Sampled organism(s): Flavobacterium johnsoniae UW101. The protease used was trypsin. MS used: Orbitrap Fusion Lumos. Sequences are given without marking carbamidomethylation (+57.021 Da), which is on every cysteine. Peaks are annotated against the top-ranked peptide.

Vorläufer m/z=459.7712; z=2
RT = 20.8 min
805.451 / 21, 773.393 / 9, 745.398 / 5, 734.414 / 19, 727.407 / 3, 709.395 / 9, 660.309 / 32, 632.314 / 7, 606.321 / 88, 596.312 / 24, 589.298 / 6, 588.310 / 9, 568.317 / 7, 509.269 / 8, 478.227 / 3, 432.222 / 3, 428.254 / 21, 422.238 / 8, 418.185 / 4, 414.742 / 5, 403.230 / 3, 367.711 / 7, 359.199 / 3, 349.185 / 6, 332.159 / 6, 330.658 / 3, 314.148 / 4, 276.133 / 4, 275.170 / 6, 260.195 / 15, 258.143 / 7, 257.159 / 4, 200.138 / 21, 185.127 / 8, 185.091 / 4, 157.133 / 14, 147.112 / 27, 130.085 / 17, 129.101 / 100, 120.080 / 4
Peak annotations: y1 (147.112); y2 (275.170); y3 (422.238); y4 (509.269); y5 (606.321); y6 (734.414); y6^2 (367.711); y7 (805.451); y7^2 (403.230); b2 (185.127); y1-18 (129.101); y1-17 (130.085); y2-18 (257.159); y2-17 (258.143); y5-18 (588.310); y5-17 (589.298); y6-17^2 (359.199); a2 (157.133); int PS (185.091); int AK (200.138); int FQ (276.133); int PSF-18 (314.148); int PSF (332.159); imm(F) (120.080)
Top hit: IAKPSFQK (high, 99%)
PTMs: none
Molecular formula: C43H71N11O11
Error: -6.1 ppm
Intensity explained: 72%
Bond coverage: 7 of 7
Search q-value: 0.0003
Protein match: beta-glucosidase (Fjoh_3861, A5FD44)
Organism: Flavobacterium johnsoniae
Measured neutral mass: 917.528 Da
Order not shown by the fragments: none